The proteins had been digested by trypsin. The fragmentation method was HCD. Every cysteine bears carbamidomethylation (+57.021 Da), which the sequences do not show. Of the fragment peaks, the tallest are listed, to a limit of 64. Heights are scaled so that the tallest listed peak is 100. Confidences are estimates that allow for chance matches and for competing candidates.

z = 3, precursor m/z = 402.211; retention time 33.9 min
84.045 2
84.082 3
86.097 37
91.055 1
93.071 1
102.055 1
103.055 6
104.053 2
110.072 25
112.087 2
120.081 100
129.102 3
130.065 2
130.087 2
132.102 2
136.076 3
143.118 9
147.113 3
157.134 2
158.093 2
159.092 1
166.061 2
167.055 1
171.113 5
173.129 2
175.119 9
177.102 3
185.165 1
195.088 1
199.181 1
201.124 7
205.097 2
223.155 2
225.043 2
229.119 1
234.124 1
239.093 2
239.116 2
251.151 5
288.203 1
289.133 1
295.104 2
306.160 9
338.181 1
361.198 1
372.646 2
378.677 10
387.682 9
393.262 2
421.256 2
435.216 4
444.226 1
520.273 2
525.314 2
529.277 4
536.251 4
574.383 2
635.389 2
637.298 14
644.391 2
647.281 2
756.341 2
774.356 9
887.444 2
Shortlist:
#1 FGLLHTTEMR: 99%
Modified residues: none | Calculated monoisotopic mass: 1203.6070 Da | Intensity explained: 80% | Precursor neutral mass: 1203.611 Da
Annotated peaks: 175.119 (y1 +R); 306.160 (y2 +M); 536.251 (y4 +TE); 637.298 (y5 +T); 774.356 (y6 +H); 387.682 (y6^2); 887.444 (y7 +L); 444.226 (y7^2); 529.277 (y9^2 +GL); 205.097 (b2 +FG); 158.093 (y1-NH3); 289.133 (y2-NH3); 756.341 (y6-H2O); 378.677 (y6-H2O^2); 435.216 (y7-H2O^2); 520.273 (y9-H2O^2); 177.102 (a2); 143.118 (internal GL-CO); 171.113 (internal GL); 223.155 (internal LH-CO); 239.116 (internal HT); 251.151 (internal LH); 421.256 (internal GLLH); 84.045 (E-H2O immonium); 86.097 (L/I immonium); 102.055 (E immonium); 104.053 (M immonium); 110.072 (H immonium); 112.087 (R-NH3 immonium); 120.081 (F immonium)